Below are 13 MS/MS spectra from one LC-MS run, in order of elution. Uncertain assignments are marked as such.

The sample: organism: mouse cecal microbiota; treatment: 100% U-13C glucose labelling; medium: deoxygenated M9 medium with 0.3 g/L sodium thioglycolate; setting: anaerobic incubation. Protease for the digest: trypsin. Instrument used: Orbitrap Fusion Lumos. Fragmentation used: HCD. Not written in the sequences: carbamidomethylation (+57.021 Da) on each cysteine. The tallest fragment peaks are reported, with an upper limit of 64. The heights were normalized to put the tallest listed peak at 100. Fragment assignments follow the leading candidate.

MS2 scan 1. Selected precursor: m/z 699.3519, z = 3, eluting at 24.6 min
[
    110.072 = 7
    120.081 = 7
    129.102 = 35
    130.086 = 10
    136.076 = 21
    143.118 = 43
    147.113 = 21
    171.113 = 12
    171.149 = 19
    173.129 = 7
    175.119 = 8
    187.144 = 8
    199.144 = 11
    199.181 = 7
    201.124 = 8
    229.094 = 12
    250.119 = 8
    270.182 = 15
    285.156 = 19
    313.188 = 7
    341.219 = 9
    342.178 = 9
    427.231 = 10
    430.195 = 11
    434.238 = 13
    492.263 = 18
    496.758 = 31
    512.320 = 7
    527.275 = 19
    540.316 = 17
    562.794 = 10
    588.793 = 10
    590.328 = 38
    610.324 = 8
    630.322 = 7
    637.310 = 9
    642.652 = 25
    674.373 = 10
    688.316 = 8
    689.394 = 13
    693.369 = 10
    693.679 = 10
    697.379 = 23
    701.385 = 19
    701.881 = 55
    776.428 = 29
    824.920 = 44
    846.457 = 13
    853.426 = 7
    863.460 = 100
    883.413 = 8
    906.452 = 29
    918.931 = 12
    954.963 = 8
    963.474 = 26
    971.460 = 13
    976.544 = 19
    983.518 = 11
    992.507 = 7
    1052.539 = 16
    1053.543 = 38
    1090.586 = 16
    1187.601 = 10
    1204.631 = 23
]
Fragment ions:
824.92 → y15++
143.12 → a2
129.10 → y1-H2O
906.45 → y16++
963.47 → y17++
642.65 → y17+++
136.08 → imm Y
147.11 → y1
285.16 → b3
492.26 → y9++
846.46 → y8
171.11 → b2
918.93 → b17++
430.20 → GEDK internal
983.52 → y9
130.09 → y1-NH3
693.68 → precursor-NH3+++
674.37 → y12++
610.32 → y11++
954.96 → y17-NH3++
883.41 → b16++
110.07 → imm H
Likeliest peptide: GLNYGEDKHVHGELSEALK, confident, 99%

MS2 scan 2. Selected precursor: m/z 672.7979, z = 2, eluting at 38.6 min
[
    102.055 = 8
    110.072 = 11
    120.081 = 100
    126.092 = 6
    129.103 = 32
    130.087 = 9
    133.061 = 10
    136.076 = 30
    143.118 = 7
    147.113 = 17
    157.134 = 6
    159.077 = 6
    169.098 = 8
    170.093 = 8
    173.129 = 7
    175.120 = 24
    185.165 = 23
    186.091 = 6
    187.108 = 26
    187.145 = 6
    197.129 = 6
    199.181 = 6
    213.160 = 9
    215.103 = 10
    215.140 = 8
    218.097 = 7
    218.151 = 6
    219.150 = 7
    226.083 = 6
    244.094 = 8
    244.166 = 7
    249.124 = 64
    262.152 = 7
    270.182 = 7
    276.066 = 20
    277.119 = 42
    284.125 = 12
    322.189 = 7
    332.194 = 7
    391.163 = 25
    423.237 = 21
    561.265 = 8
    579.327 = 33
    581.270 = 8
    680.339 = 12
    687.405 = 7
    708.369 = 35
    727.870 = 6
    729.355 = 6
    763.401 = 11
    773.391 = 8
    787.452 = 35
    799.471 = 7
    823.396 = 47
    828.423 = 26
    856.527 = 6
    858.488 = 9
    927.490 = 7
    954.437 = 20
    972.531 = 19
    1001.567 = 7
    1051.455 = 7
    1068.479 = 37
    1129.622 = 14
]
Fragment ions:
120.08 → imm F
249.12 → a2
823.40 → y7
277.12 → b2
1068.48 → y9
708.37 → y6
579.33 → y5
391.16 → b3
175.12 → y1
423.24 → y3
954.44 → y8
102.06 → imm E
244.09 → EN internal
322.19 → y2
1051.46 → y9-NH3
226.08 → EN-H2O internal
Likeliest peptide: FENMDEGVTFR, confident, 99%

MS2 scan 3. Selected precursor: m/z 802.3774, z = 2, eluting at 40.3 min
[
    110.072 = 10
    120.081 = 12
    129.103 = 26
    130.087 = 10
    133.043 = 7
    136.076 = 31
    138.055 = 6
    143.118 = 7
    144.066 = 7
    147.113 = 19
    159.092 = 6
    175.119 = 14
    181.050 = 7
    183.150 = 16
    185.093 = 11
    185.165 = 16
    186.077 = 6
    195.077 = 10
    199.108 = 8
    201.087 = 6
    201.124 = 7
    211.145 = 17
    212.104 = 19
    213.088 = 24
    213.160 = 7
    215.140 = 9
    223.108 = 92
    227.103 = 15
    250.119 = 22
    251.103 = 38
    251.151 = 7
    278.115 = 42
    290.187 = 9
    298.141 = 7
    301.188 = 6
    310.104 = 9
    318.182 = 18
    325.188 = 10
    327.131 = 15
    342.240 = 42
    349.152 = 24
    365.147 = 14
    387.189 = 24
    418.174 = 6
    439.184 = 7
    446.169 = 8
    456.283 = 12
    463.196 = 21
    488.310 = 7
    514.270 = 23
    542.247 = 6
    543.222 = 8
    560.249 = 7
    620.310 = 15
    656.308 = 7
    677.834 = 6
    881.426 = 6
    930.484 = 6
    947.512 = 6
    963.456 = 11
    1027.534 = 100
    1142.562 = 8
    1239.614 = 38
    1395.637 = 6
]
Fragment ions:
1027.53 → y9
223.11 → a2
251.10 → b2
1239.61 → y11
136.08 → imm Y
129.10 → y1-H2O
514.27 → y9++
147.11 → y1
620.31 → y11++
327.13 → NPD internal
365.15 → b3
130.09 → y1-NH3
1142.56 → y10
439.18 → PDPE internal
488.31 → y4
930.48 → y8
542.25 → PTDDL internal
Likeliest peptide: SYNPDPEPTDDLLK, confident, 99%

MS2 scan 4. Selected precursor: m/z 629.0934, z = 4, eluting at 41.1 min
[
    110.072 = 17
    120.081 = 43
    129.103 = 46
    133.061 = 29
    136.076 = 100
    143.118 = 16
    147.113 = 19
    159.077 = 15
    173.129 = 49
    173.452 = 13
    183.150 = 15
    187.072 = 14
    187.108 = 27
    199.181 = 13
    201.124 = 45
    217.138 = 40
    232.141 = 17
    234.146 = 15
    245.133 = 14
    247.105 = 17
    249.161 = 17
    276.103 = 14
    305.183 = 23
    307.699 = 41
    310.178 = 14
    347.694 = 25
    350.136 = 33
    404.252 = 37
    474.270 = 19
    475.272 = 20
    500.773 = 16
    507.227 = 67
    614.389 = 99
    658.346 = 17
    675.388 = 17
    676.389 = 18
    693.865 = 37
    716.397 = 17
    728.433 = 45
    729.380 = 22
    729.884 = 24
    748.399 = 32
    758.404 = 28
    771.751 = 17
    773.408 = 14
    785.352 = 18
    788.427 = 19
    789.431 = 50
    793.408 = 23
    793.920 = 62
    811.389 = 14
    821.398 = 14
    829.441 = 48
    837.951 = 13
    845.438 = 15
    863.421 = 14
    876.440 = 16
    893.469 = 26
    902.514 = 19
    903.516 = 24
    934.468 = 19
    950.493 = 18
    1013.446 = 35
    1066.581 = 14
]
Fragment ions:
136.08 → imm Y
614.39 → y6
793.92 → b15++
173.13 → a2
829.44 → b16++
129.10 → y1-H2O
728.43 → y7
201.12 → b2
307.70 → y6++
404.25 → y4
758.40 → b14++
893.47 → b17++
305.18 → y3
147.11 → y1
950.49 → b18++
110.07 → imm H
771.75 → y22+++
234.15 → y2
Likeliest peptide: ISPVYHAPVVHVTDAAQNPIVASK, probable, 90%

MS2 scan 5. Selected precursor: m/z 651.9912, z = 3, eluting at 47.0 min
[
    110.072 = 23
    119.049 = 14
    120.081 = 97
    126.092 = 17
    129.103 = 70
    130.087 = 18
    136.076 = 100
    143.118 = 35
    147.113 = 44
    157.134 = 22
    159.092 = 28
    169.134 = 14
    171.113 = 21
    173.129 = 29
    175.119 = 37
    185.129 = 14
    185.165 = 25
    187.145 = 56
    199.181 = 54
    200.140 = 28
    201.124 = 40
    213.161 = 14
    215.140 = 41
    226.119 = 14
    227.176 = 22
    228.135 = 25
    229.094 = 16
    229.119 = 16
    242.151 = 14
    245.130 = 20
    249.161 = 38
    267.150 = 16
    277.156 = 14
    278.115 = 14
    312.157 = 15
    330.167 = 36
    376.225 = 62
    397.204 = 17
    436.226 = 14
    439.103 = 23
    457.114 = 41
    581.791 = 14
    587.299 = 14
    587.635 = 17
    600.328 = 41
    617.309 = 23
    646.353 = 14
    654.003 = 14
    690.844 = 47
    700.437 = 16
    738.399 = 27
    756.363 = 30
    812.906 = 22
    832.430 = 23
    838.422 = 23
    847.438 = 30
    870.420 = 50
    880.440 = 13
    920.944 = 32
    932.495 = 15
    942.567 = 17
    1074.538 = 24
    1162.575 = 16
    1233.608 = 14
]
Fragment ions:
120.08 → imm F
129.10 → y1-H2O
376.23 → y3
187.15 → a2
870.42 → y15++
690.84 → y12++
147.11 → y1
215.14 → b2
330.17 → b3
920.94 → y16++
756.36 → y13++
617.31 → y11++
812.91 → y14++
130.09 → y1-NH3
1162.58 → y10
312.16 → b3-H2O
581.79 → y10++
1233.61 → y11
Likeliest peptide: ITDLMFAGTDEDLRQTK, confident, 99%

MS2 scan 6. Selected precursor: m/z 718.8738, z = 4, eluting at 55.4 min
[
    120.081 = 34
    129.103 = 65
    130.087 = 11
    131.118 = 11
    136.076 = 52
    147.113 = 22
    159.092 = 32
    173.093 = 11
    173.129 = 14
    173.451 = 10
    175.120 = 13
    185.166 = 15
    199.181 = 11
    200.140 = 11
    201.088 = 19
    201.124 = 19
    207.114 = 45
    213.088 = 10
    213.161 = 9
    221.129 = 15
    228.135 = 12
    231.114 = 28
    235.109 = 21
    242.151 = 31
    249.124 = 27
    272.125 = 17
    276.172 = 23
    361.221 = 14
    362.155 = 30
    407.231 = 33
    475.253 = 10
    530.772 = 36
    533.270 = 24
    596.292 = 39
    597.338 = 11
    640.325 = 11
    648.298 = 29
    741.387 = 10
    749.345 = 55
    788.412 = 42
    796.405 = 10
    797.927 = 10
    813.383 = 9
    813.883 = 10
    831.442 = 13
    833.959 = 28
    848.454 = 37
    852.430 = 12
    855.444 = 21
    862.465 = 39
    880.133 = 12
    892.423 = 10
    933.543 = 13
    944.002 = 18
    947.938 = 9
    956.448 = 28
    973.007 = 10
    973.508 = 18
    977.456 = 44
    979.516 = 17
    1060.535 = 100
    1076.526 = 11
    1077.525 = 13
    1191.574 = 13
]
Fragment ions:
129.10 → y1-H2O
136.08 → imm Y
207.11 → a2
788.41 → y21+++
120.08 → imm F
407.23 → y3
147.11 → y1
235.11 → b2
855.44 → y15++
933.54 → y8
880.13 → y23+++
130.09 → y1-NH3
796.41 → b14++
741.39 → y13++
797.93 → y14++
Likeliest peptide: AYFKPEGEKLDLEAYNAGDKILPYK, probable, 90%

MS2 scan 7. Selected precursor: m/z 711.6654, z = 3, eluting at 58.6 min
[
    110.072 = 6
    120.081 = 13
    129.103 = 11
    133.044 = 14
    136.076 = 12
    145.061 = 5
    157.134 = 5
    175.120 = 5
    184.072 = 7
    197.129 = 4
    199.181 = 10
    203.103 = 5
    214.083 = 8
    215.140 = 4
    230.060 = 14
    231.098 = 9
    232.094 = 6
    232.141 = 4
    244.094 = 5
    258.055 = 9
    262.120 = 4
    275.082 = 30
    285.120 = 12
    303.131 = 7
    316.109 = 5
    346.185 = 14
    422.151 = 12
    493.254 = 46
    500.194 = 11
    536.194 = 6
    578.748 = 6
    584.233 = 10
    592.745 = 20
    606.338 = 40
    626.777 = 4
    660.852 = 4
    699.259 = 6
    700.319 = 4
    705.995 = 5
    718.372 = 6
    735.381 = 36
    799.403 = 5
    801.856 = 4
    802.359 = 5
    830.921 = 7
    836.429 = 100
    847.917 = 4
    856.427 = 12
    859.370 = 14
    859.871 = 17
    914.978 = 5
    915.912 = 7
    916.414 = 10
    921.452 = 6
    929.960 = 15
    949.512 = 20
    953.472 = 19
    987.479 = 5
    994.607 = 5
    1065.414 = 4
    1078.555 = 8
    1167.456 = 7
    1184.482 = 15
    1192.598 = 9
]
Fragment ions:
836.43 → y7
493.25 → y4
606.34 → y5
735.38 → y6
275.08 → b2
592.75 → b9++
949.51 → y8
929.96 → y15++
1184.48 → b9
133.04 → a1
346.19 → y3
120.08 → imm F
136.08 → imm Y
422.15 → b3
856.43 → y14++
584.23 → b9-NH3++
258.06 → b2-NH3
231.10 → TE internal
1192.60 → y10
1078.56 → y9
1167.46 → b9-NH3
536.19 → b4
699.26 → b5
921.45 → y15-NH3++
799.40 → y13++
244.09 → NE internal
203.10 → TE-CO internal
175.12 → y1
706.00 → precursor-NH3+++
847.92 → y14-NH3++
197.13 → IT-H2O internal
215.14 → IT internal
232.14 → y2
660.85 → y11++
262.12 → NF internal
Likeliest peptide: CNFNYNKNEITELFNGR, confident, 99%

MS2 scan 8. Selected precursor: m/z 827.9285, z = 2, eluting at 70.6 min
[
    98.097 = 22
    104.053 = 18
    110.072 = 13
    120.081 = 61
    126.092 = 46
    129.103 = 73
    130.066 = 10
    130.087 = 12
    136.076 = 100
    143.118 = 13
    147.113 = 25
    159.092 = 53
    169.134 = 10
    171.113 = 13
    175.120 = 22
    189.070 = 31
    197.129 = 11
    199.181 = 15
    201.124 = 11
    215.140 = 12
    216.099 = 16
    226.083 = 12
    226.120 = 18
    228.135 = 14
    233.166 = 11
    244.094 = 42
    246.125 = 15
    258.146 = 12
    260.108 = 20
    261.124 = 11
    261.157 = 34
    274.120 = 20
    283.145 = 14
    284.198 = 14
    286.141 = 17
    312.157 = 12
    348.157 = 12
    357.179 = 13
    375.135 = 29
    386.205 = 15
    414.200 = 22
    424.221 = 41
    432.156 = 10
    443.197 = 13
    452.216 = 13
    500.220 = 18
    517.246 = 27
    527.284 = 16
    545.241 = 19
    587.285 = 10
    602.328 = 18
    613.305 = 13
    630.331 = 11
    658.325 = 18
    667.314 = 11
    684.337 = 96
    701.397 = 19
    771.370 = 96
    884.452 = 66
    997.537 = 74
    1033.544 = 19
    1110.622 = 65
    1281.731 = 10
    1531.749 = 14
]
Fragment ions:
136.08 → imm Y
771.37 → y6
684.34 → y5
997.54 → y8
129.10 → y1-H2O
884.45 → y7
1110.62 → y9
244.09 → GAD internal
424.22 → y3
261.16 → y2
189.07 → b2
375.14 → b4
517.25 → a6
147.11 → y1
260.11 → b3
545.24 → b6
104.05 → imm M
658.33 → b7
286.14 → DGL internal
284.20 → GLL internal
171.11 → GL internal
143.12 → GL-CO internal
357.18 → ADGL internal
348.16 → SPY internal
130.09 → y1-NH3
630.33 → a7
261.12 → PY internal
201.12 → IS internal
667.31 → y5-NH3
587.29 → y4
432.16 → b5
Likeliest peptide: MGADGLLLISPYYNK, confident, 99%

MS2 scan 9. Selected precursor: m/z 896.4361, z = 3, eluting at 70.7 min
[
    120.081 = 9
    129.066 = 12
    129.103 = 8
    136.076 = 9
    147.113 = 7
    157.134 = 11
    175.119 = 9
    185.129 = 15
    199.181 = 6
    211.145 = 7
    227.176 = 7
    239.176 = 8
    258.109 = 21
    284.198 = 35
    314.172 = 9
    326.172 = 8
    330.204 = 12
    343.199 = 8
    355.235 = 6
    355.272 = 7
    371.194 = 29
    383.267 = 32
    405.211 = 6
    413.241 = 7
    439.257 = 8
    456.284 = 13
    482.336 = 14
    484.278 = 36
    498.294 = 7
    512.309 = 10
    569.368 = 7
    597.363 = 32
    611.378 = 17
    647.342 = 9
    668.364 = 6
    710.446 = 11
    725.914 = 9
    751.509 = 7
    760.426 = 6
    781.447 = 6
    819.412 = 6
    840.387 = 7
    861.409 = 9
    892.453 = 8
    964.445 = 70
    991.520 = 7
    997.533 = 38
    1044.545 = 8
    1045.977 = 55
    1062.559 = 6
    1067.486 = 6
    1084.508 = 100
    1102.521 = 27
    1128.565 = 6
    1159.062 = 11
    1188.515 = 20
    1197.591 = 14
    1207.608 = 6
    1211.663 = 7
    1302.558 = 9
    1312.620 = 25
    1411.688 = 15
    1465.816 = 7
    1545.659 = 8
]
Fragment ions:
964.45 → y17++
1045.98 → y18++
484.28 → b5
597.36 → b6
371.19 → b4
1102.52 → y19++
258.11 → b3
1188.52 → y10
456.28 → a5
129.07 → b2
1159.06 → y20++
314.17 → AEL internal
175.12 → y1
136.08 → imm Y
1302.56 → y11
861.41 → y7
343.20 → a4
1545.66 → y13
569.37 → a6
760.43 → b7
Likeliest peptide: GAELLIYPTAIGWNPDDAQDEKDR, probable, 90%

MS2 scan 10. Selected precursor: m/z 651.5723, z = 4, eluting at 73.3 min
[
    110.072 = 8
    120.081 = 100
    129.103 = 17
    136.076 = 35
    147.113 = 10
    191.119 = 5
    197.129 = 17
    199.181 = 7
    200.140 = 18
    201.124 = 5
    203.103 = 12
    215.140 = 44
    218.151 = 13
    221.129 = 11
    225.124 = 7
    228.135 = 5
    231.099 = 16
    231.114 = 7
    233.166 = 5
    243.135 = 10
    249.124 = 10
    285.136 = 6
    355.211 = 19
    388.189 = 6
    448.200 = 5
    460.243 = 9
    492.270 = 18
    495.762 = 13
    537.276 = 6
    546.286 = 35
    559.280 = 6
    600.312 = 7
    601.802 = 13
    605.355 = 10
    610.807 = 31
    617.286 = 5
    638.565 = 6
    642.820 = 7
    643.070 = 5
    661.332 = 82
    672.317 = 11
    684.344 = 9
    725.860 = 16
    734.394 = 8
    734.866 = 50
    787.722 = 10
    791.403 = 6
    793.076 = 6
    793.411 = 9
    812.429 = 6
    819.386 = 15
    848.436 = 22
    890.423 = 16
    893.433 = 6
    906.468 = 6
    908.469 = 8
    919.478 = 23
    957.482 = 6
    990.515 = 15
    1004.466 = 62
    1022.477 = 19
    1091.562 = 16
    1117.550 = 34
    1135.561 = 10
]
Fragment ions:
120.08 → imm F
661.33 → y12++
1004.47 → b8-H2O
734.87 → y13++
215.14 → a2
546.29 → y10++
136.08 → imm Y
1117.55 → b9-H2O
610.81 → y11++
919.48 → y8
848.44 → y7
1022.48 → b8
355.21 → y3
200.14 → y2-H2O
492.27 → y4
129.10 → y1-H2O
890.42 → b7-H2O
1091.56 → y10
725.86 → y13-H2O++
231.10 → TE internal
819.39 → b6-H2O
990.52 → y9
495.76 → y9++
218.15 → y2
601.80 → y11-H2O++
203.10 → TE-CO internal
221.13 → FT-CO internal
672.32 → b5-H2O
243.14 → b2
147.11 → y1
605.36 → y5
1135.56 → b9
787.72 → y20+++
249.12 → FT internal
460.24 → y8++
684.34 → y18+++
734.39 → y6
110.07 → imm H
231.11 → FT-H2O internal
225.12 → b2-H2O
559.28 → b9-H2O++
285.14 → FH internal
388.19 → b3-H2O
537.28 → y10-H2O++
957.48 → y17++
791.40 → y14++
228.14 → NI internal
201.12 → y2-NH3
448.20 → YFH internal
Likeliest peptide: ELYFHFANIFTETAANELHHAK, confident, 99%

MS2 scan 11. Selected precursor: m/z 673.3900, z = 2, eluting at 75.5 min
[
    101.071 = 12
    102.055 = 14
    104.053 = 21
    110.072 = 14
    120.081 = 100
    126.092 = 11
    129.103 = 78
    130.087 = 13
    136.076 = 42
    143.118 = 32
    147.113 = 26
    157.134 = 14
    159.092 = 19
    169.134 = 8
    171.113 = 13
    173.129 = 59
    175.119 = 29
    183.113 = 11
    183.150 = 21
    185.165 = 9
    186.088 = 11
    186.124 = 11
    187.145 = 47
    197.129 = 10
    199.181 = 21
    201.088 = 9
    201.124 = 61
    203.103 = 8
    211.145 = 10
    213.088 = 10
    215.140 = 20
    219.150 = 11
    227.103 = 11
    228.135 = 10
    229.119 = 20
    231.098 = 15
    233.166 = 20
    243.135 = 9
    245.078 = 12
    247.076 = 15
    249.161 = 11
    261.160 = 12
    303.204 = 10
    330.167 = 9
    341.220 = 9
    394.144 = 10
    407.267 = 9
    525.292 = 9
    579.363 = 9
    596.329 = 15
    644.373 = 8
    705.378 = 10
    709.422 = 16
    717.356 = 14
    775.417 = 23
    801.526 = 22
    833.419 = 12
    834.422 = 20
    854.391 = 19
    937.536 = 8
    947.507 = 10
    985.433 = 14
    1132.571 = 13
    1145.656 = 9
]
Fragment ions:
120.08 → imm F
129.10 → y1-H2O
201.12 → b2
173.13 → a2
147.11 → y1
801.53 → y7
102.06 → imm E
130.09 → y1-NH3
183.11 → b2-H2O
407.27 → y3
1145.66 → y10
Likeliest peptide: SITENPLAIFIK, probable, 90%
Looks chimeric with: LDPDKIVGVVMSDSFDGVK/3 at m/z 674.35, with b2 229.12, y3 303.20, y8 854.39, b9 937.54, y9 985.43

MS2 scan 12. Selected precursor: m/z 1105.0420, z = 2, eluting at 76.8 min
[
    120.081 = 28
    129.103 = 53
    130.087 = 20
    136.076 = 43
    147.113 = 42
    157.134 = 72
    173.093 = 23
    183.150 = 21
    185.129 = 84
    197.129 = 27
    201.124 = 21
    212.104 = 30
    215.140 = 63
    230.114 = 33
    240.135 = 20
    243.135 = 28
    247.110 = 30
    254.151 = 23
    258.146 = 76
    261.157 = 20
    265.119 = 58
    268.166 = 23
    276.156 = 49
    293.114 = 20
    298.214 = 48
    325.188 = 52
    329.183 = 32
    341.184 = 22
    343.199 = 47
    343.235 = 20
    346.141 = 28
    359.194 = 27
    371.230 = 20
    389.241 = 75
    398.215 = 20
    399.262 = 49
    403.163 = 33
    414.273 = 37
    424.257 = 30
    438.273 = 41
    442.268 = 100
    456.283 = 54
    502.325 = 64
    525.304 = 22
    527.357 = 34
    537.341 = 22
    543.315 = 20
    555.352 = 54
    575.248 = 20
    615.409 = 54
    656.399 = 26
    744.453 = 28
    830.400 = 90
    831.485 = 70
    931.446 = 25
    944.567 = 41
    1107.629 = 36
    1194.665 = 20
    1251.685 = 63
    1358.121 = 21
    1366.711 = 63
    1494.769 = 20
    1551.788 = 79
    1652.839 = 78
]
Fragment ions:
830.40 → y9-NH3
1551.79 → y15
129.10 → y1-H2O
147.11 → y1
120.08 → imm F
268.17 → b3-H2O
173.09 → b2
261.16 → y3
130.09 → y1-NH3
Likeliest peptide: TALDAWTQSFLQTEGIADGGK, possible, 60%

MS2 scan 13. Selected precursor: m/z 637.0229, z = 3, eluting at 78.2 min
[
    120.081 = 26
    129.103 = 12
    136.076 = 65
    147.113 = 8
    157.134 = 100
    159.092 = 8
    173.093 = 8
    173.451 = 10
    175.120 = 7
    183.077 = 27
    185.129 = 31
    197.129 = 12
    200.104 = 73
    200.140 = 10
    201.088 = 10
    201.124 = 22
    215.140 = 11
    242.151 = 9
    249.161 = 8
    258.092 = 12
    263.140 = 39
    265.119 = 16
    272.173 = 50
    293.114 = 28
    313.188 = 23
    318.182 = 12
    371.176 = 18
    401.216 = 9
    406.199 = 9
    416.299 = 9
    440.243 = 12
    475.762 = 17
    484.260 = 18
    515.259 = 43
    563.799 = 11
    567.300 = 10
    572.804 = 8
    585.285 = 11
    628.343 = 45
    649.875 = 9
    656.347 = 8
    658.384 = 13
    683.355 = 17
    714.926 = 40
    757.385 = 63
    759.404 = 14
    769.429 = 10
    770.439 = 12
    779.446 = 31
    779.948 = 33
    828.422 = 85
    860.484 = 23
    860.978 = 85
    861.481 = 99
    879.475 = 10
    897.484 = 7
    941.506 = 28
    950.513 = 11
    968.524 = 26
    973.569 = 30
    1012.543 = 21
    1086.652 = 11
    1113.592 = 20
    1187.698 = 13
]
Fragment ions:
157.13 → a2
185.13 → b2
759.40 → y7
129.10 → y1-H2O
242.15 → b3
147.11 → y1
159.09 → imm W
Likeliest peptide: ALGNPTEGALLLWLNAAGK, possible, 60%
Looks chimeric with: AQLPCLLTALAELNEPR/3 at m/z 637.01, with y1 175.12, b2 200.10, y2 272.17, b3 313.19, y3 401.22, y4 515.26, y5 628.34, b6 683.36, y6 757.39, y7 828.42, b8 897.48, y8 941.51, b9 968.52, y9 1012.54, y10 1113.59